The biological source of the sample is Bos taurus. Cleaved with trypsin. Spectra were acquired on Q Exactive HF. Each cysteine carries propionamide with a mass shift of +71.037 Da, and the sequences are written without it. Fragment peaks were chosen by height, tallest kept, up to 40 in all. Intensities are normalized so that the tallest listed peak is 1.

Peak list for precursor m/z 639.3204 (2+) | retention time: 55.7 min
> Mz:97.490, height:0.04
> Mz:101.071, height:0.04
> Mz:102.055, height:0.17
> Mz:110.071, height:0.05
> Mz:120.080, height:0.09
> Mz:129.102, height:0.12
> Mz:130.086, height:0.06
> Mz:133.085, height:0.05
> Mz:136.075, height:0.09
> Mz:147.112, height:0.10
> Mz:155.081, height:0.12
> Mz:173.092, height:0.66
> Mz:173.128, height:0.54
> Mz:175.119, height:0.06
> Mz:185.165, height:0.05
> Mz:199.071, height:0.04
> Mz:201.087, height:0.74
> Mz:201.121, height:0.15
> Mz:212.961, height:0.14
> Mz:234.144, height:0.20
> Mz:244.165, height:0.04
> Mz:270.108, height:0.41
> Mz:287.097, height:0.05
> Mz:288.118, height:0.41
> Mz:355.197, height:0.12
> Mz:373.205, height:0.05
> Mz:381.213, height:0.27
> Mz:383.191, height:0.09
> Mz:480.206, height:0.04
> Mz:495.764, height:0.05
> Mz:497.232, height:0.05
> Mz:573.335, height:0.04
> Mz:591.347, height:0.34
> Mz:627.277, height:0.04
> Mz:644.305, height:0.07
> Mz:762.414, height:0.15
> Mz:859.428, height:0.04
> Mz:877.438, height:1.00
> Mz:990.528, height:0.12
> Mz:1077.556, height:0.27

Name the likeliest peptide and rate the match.
- AESLN[Deamidated]GNPLFSK | very strong, 99%

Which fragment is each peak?
y8: 877.438
b2: 201.087
a2: 173.092
int(SL-CO): 173.128
b3: 288.118
b3-H2O: 270.108
y5: 591.347
y10: 1077.556
y3: 381.213
y2: 234.144
immonium E: 102.055
y7: 762.414
int(SL): 201.121
y1-H2O: 129.102
y9: 990.528
y1: 147.112
b4-H2O: 383.191
immonium F: 120.080
y1-NH3: 130.086
int(N[Deamidated]GN): 287.097
y9++: 495.764
y5-H2O: 573.335
y8-H2O: 859.428